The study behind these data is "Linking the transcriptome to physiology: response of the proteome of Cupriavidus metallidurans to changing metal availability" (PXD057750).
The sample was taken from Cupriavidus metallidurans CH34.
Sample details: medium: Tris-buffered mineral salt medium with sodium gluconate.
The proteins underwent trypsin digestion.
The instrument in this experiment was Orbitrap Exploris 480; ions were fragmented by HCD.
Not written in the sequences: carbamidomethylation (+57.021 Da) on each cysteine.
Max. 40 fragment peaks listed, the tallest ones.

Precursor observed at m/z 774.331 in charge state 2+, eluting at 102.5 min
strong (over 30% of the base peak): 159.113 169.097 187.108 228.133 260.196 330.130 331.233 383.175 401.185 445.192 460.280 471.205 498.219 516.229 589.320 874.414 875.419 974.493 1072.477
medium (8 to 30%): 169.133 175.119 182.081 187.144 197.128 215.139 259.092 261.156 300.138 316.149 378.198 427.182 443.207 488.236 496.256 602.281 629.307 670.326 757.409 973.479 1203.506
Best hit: MTTHPIEFDMYY (prob. 80%)
Neutral mass: 1546.647 Da
Assignments: 182.081 is y1, 443.207 is a4, 471.205 is b4, 1072.477 is b9, 1203.506 is b10